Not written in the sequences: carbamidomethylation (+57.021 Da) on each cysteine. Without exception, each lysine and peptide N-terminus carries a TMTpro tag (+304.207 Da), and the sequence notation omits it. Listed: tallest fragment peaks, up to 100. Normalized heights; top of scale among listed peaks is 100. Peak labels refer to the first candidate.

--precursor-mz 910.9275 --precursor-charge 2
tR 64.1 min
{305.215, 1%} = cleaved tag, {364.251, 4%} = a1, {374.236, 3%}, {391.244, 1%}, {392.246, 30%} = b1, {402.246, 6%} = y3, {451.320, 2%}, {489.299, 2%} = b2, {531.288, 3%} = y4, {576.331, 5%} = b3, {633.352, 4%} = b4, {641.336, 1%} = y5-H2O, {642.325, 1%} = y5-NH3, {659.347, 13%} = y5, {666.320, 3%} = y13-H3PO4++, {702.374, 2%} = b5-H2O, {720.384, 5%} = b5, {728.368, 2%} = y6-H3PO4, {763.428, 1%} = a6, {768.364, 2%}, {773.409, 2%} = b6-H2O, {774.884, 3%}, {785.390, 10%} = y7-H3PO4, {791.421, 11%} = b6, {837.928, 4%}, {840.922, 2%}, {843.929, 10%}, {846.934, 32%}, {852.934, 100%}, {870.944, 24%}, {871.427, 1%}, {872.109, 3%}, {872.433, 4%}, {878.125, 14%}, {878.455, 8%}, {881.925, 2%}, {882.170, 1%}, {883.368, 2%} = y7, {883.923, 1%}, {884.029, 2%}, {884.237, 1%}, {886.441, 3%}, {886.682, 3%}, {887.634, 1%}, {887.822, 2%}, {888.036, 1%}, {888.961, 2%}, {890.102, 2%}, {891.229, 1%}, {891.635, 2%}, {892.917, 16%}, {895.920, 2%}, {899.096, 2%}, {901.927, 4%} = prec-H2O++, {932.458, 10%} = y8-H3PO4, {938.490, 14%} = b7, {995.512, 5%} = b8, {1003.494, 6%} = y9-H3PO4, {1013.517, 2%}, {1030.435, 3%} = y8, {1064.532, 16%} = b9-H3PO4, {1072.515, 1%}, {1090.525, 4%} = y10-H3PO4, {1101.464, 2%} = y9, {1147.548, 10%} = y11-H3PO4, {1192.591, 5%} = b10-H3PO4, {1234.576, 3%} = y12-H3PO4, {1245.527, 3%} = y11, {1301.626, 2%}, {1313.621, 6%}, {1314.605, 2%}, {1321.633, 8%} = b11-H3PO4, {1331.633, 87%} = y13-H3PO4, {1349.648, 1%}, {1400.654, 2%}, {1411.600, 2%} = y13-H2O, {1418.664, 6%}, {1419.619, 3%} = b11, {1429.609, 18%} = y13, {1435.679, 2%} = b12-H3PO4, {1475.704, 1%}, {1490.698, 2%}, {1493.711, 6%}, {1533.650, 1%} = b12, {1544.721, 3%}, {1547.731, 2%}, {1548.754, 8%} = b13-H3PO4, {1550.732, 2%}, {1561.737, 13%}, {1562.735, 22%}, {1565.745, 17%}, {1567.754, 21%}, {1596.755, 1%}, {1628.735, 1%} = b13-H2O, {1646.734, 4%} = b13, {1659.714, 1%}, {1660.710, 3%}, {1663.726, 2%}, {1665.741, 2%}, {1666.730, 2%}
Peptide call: SPSGSAFGS[+79.9663]QENLR
Match confidence: 99%
Modified residues: phosphorylation on S9 | Molecular formula: C67[13C]7H119N20[15N]2O29P | Calculated mass: 1819.8426 Da | Precursor error: -1.2 ppm | Explained intensity: 46% | Backbone bonds with an ion: 13 of 13 | Protein: Dedicator of cytokinesis protein 7 (Dock7, Q8R1A4) | Location: 1420-1433 | Measured neutral mass: 1819.840 Da

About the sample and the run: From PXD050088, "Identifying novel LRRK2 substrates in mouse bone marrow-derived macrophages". Sample source (organism): Mus musculus. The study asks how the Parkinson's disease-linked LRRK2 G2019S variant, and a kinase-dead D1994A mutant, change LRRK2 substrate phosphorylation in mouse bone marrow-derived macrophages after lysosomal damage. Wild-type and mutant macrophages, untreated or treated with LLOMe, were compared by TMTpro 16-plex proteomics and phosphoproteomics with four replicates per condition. Sample conditions: material: bone marrow-derived macrophages. Protein digestion was performed with trypsin. MS instrument: Orbitrap Eclipse | fragmentation: CID.